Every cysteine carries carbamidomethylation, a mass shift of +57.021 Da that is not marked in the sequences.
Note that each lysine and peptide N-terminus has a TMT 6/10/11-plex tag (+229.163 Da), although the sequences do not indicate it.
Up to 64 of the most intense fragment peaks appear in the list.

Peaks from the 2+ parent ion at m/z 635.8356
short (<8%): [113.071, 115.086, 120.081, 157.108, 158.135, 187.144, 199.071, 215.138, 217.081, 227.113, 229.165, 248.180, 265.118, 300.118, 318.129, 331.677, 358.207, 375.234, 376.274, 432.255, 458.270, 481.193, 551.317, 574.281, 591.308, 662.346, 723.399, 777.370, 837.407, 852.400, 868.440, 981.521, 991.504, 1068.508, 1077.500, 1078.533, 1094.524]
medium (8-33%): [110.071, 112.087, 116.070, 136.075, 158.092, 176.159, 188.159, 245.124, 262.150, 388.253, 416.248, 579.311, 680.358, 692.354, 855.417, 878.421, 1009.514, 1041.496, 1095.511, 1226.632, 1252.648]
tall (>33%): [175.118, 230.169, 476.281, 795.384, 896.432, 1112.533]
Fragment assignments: 175.118 y1+, 262.150 y2+, 375.234 y3+, 476.281 y4+, 591.308 y5+, 692.354 y6+, 855.417 y7+, 416.248 b1+, 579.311 b2+, 680.358 b3+, 795.384 b4+, 896.432 b5+, 1009.514 b6+, 157.108 y1-H2O+, 158.092 y1-NH3+, 245.124 y2-NH3+, 358.207 y3-NH3+, 458.270 y4-H2O+, 574.281 y5-NH3+, 837.407 y7-H2O+, 662.346 b3-H2O+, 777.370 b4-H2O+, 878.421 b5-H2O+, 991.504 b6-H2O+, 1078.533 b7-H2O+, 388.253 a1+, 551.317 a2+, 868.440 a5+, 981.521 a6+, 187.144 internal-TL-CO, 199.071 internal-TD-H2O, 215.138 internal-TL, 217.081 internal-TD, 265.118 internal-YT, 300.118 internal-TDT-H2O, 318.129 internal-TDT, 481.193 internal-YTDT, 112.087 R-NH3 immonium, 136.075 Y immonium, 230.169 tag ion
Call: WYTDTLSR
Probability: 99%
Error: +0.8 ppm | Matched intensity: 75% | Bond coverage: 7 of 7 | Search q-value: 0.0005 | Source protein: Fibronectin type-III domain-containing protein (NEMVEDRAFT_v1g242265, A7S1W3) | Position in protein: 1242-1249 | Protein's organism: Nematostella vectensis | Measured neutral mass: 1269.657 Da | Stretches of unproven order: none

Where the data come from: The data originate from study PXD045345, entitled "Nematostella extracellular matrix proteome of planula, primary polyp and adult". The biological source of the sample is Nematostella vectensis. Sample conditions: material: decellularized mesoglea (extracellular matrix). The digestion used trypsin. What were the spectra measured on? Q Exactive.